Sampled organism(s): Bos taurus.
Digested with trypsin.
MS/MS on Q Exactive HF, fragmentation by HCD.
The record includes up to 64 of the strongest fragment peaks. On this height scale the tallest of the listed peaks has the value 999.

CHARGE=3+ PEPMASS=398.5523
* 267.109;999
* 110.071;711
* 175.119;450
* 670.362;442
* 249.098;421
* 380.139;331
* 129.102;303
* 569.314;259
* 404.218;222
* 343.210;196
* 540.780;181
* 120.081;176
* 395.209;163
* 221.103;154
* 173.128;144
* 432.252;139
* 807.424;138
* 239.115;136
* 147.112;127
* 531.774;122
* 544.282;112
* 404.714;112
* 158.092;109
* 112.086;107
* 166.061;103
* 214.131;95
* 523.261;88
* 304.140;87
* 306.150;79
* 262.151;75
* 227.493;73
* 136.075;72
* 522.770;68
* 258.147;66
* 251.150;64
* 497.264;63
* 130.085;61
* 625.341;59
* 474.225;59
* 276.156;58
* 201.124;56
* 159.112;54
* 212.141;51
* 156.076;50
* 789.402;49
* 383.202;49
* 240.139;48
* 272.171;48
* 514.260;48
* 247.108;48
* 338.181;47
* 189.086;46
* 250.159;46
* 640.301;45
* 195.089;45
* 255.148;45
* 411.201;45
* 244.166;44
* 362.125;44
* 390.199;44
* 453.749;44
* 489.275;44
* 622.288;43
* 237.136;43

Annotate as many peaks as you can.
Imm-H = 110.071; Imm-R-NH3 = 112.086; y1-NH3 = 158.092; a2 = 173.128; y1 = 175.119; b2 = 201.124; internal SAV = 258.147; y5-H2O^2+ = 276.156; internal VHT = 338.181; y7-H2O^2+ = 395.209; y7^2+ = 404.218; internal SSVH = 411.201; y4 = 432.252; y8^2+ = 453.749; y9^2+ = 497.264; y10-H2O^2+ = 531.774; y10^2+ = 540.780; y5 = 569.314; y6 = 670.362; y7-H2O = 789.402; y7 = 807.424

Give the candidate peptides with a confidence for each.
#1 LSSVHTHSAVR, 99%

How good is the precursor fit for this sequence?
Calculated m/z: 398.5510; error: +3.2 ppm.

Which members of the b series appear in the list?
b2.

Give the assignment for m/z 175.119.
At m/z 175.119: y1, corresponding to the last residue (R), charge 1+.